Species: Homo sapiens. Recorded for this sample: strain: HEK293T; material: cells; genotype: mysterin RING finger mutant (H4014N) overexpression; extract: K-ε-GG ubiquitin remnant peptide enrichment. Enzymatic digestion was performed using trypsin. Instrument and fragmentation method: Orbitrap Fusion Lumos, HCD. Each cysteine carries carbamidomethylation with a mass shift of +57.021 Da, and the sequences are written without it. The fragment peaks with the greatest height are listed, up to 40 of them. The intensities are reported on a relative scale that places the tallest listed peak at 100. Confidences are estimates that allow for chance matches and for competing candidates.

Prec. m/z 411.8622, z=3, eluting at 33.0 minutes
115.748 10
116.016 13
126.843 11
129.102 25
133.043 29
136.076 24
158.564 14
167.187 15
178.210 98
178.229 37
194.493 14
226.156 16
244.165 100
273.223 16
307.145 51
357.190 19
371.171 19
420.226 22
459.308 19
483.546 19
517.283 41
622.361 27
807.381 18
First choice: NK[GG]AECPLCK
How sure: 0.99
PTMs: a diglycine remnant of ubiquitin on K2
Theoretical neutral mass: 1232.5642 Da
Error: +0.5 ppm
Explained intensity: 28%
Backbone bonds with an ion: 4 of 8
From protein: E3 ubiquitin-protein ligase Topors (TOPORS, Q9NS56)
Position in protein: 134-142
Observed mass: 1232.565 Da
Order not fixed by the main ion series: N1-K2, A3-C5, C8-K9
What each peak is: 307.145 = y2 | 420.226 = y3 | 517.283 = y4 | 357.190 = b2 | 129.102 = y1-H2O | 133.043 = immonium C(cam)